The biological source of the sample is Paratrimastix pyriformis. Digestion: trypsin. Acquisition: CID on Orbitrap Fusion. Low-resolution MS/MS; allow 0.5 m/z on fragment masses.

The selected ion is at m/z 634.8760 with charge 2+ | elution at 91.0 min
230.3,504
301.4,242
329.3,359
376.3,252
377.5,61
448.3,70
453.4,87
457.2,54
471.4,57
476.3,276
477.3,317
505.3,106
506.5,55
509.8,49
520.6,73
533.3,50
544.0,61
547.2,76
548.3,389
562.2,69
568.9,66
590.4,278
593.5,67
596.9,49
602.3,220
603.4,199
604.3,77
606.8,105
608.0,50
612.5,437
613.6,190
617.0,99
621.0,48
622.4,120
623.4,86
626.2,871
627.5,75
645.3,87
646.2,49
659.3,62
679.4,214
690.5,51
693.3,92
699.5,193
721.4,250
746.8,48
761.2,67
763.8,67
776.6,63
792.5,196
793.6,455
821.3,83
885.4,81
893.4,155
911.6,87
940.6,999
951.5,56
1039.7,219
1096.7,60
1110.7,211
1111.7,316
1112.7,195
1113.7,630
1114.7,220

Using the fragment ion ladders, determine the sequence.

Precursor m/z 634.8760 at 2+ works out to 1267.737 Da neutral mass.

y series, reading in from the C-terminus, initial value water plus a proton (19.018):
y1 376.3: +357.3 = K(+229.16)
y2 477.3: +101.0 = T
y3 548.3: +71.0 = A
y4 679.4: +131.1 = M
y5 793.6: +114.2 = N
y6 940.6: +147.0 = F
Last y ion to MH+: 328.1 = V with the terminal +229.16

b-ion series, N-terminus onward, starting at 1.007 (a proton):
b1 329.3: +328.3 = V with the terminal +229.16
b2 476.3: +147.0 = F
b3 590.4: +114.1 = N
b4 721.4: +131.0 = M
b5 792.5: +71.1 = A
b6 893.4: +100.9 = T
Delta (MH+ - H2O - last b): 357.3 = K(+229.16)

matched_peptide = [TMT6plex]-VFNMATK[TMT6plex]; calculated_mass = 1267.736 Da.

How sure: 99%
Fragment annotation: 940.6 -> y6, 626.2 -> prec-H2O^2+, 793.6 -> y5, 548.3 -> y3, 329.3 -> b1, 477.3 -> y2, 590.4 -> b3, 476.3 -> b2, 376.3 -> y1, 721.4 -> b4, 301.4 -> a1, 679.4 -> y4, 792.5 -> b5, 893.4 -> b6, 448.3 -> a2